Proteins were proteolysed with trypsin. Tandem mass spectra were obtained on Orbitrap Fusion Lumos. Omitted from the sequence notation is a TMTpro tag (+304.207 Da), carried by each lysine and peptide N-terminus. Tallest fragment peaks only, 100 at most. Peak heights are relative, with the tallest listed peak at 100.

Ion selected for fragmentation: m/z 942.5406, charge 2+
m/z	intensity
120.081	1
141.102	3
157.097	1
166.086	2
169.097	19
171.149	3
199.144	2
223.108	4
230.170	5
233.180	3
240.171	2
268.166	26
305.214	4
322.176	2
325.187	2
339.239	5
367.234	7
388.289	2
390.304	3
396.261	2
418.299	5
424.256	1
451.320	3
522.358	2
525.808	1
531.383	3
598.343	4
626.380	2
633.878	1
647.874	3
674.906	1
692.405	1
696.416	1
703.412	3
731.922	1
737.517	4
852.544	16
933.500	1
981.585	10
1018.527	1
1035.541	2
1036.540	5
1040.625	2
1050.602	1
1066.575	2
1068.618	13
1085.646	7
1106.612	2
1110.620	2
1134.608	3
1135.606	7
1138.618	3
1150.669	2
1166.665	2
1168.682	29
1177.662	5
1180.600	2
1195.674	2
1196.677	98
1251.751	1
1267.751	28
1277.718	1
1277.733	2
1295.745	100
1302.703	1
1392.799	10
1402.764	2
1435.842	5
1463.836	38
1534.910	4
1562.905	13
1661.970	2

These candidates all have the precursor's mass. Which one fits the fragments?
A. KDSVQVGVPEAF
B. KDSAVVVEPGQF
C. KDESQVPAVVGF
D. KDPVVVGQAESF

C, i.e. KDESQVPAVVGF. Matching b and y ions: 3 for A, 3 for B, 13 for C and 3 for D.

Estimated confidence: 99%
Identified fragments: {"y1": 166.086, "y2": 223.108, "y3": 322.176, "b1": 737.517, "b2": 852.544, "b3": 981.585, "b4": 1068.618, "b5": 1196.677, "b6": 1295.745, "b7": 1392.799, "b8": 1463.836, "b9": 1562.905, "b10": 1661.970, "b4-H2O": 1050.602, "b6-H2O": 1277.733, "a4": 1040.625, "a5": 1168.682, "a6": 1267.751, "a8": 1435.842, "a9": 1534.910, "int(PA-CO)": 141.102, "int(VG)": 157.097, "int(PA)": 169.097, "int(VV-CO)": 171.149, "int(VV)": 199.144, "int(VPA)": 268.166, "int(QVP)": 325.187, "int(VPAV)": 367.234, "int(PAVVG)": 424.256, "immonium F": 120.081, "tag ion": 305.214}